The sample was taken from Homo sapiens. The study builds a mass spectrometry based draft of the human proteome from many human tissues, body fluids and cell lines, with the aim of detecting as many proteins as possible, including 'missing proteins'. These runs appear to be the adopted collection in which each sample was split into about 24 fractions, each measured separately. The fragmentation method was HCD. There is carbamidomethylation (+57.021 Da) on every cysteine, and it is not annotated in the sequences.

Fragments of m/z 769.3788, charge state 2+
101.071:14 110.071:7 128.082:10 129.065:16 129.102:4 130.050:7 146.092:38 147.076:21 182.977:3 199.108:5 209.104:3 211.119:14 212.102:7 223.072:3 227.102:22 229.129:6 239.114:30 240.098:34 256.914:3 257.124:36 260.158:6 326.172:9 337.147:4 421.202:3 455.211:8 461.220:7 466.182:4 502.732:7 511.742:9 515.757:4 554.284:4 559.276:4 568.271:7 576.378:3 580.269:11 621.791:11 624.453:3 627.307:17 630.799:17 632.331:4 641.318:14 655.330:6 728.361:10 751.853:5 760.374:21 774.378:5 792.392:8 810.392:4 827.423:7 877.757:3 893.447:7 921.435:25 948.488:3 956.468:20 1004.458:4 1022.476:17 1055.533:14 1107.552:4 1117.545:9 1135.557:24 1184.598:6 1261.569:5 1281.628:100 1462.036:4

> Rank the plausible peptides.
  QQPEVEVTHETLQ (prob. 99%)

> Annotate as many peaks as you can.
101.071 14 a1
110.071 7 Imm-H
128.082 10 unknown
129.065 16 y1-18
129.102 4 unknown
130.050 7 y1-17
146.092 38 unknown
147.076 21 y1
182.977 3 unknown
199.108 5 internal PE-28
209.104 3 unknown
211.119 14 unknown
212.102 7 unknown
223.072 3 unknown
227.102 22 internal PE
229.129 6 a2
239.114 30 b2-18
240.098 34 b2-17
256.914 3 unknown
257.124 36 b2
260.158 6 y2
326.172 9 internal PEV
337.147 4 b3-17
421.202 3 unknown
455.211 8 internal PEVE
461.220 7 unknown
466.182 4 unknown
502.732 7 unknown
511.742 9 unknown
515.757 4 unknown
554.284 4 internal PEVEV
559.276 4 unknown
568.271 7 unknown
576.378 3 unknown
580.269 11 b10-18^2
621.791 11 unknown
624.453 3 unknown
627.307 17 y5
630.799 17 b11-18^2
632.331 4 unknown
641.318 14 y11^2
655.330 6 internal PEVEVT
728.361 10 y6
751.853 5 unknown
760.374 21 p-18^2
774.378 5 unknown
792.392 8 b7-18
810.392 4 b7
827.423 7 y7
877.757 3 unknown
893.447 7 unknown
921.435 25 unknown
948.488 3 unknown
956.468 20 y8
1004.458 4 unknown
1022.476 17 unknown
1055.533 14 y9
1107.552 4 unknown
1117.545 9 unknown
1135.557 24 unknown
1184.598 6 unknown
1261.569 5 b11-17
1281.628 100 y11
1462.036 4 unknown

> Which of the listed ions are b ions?
b2 and b7.